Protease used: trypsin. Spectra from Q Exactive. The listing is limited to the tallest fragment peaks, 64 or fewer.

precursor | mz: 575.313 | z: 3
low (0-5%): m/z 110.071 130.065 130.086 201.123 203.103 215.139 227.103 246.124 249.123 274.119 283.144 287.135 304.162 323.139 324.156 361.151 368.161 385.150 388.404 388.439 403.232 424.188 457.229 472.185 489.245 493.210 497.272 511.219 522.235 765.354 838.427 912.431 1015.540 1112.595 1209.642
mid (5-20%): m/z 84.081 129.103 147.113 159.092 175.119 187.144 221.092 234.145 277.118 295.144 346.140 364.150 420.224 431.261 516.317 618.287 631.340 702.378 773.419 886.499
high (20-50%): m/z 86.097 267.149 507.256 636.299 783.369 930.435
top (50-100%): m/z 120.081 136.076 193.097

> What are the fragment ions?
175.119 -> y1, 304.162 -> y2, 403.232 -> y3, 516.317 -> y4, 631.340 -> y5, 702.378 -> y6, 773.419 -> y7, 886.499 -> y8, 1015.540 -> y9, 1112.595 -> y10, 1209.642 -> y11, 215.139 -> b2, 838.427 -> b8, 287.135 -> y2-NH3, 497.272 -> b5-H2O, 187.144 -> a2, 86.097 -> immonium L/I

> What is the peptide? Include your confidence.
TLAQTPPELAADIVER
Estimated confidence: 99%
Lower-ranked matches: none in contention
Looks chimeric with: GYFFESWSK (2+, m/z 575.76): 147.113 -> y1, 221.092 -> b2, 234.145 -> y2, 368.161 -> b3, 420.224 -> y3, 507.256 -> y4, 636.299 -> y5, 783.369 -> y6, 930.435 -> y7